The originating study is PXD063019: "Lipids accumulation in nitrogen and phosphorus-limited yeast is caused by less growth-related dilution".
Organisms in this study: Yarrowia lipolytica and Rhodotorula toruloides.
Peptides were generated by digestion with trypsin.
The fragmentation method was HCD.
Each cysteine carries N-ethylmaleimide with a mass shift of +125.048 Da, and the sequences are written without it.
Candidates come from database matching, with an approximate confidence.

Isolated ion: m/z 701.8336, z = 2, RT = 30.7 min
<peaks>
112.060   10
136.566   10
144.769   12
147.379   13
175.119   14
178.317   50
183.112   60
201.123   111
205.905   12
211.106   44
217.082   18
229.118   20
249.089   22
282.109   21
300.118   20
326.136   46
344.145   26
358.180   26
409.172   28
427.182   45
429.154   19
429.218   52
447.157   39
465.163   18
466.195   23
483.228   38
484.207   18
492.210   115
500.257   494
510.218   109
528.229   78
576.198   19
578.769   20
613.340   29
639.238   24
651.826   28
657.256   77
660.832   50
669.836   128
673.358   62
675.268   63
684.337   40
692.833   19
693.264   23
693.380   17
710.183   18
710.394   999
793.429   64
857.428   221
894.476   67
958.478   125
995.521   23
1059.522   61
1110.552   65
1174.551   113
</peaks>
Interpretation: EVDTTM(ox)PLPNNR [99%]
PTMs: oxidation on M6; Molecular formula: C57H95N17O22S; Calculated mass: 1401.6558 Da
Peak assignments:
| m/z | ion |
|---|---|
| 175.119 | y(1) |
| 201.123 | a(2) |
| 211.106 | b(2)-H2O |
| 217.082 | internal DT |
| 229.118 | b(2) |
| 249.089 | internal TM(ox) |
| 326.136 | b(3)-H2O |
| 344.145 | b(3) |
| 358.180 | internal M(ox)PL |
| 427.182 | b(4)-H2O |
| 429.218 | y(7)(2+) |
| 465.163 | internal DTTM(ox) |
| 483.228 | y(4)-NH3 |
| 500.257 | y(4) |
| 528.229 | b(5)-H2O |
| 578.769 | y(10)-H2O(2+) |
| 613.340 | y(5) |
| 669.836 | precursor-CH4SO(2+) |
| 675.268 | b(6)-H2O |
| 692.833 | precursor-H2O(2+) |
| 710.394 | y(6) |
| 793.429 | y(7)-CH4SO |
| 857.428 | y(7) |
| 894.476 | y(8)-CH4SO |
| 958.478 | y(8) |
| 995.521 | y(9)-CH4SO |
| 1059.522 | y(9) |
| 1110.552 | y(10)-CH4SO |
| 1174.551 | y(10) |